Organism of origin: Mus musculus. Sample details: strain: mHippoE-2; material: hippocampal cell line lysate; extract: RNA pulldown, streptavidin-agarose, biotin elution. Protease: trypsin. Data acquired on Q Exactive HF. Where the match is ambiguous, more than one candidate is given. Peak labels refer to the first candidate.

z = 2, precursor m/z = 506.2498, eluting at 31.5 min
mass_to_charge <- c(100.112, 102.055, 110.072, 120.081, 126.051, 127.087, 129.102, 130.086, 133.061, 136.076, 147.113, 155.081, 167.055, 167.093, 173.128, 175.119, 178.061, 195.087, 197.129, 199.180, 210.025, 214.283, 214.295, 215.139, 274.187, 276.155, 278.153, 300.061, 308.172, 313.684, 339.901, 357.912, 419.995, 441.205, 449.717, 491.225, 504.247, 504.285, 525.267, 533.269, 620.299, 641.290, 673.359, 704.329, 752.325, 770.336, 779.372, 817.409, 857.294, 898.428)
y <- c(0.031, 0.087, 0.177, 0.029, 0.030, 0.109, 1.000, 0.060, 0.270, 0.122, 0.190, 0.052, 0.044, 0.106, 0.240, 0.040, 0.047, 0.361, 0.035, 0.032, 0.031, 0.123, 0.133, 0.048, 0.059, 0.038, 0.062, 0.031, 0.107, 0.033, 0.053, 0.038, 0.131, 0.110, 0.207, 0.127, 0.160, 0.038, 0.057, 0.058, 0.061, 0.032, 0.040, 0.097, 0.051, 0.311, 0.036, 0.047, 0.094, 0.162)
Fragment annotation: E immonium = 102.055, H immonium = 110.072, y1-H2O = 129.102, y1-NH3 = 130.086, y1 = 147.113, a2 = 167.093, b2 = 195.087, y2 = 278.153, b3 = 308.172, y4 = 504.247, y6 = 704.329, y7 = 817.409
Peptide: GHIAEPEMK
Chance of being right: 0.99
Mods: none
Calculated mass: 1010.4855 Da
Matched intensity: 44%
Backbone bonds with an ion: 5 of 8
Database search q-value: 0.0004
Neutral mass: 1010.485 Da
Order taken from the database: G1-H2, A4-E5, P6-E7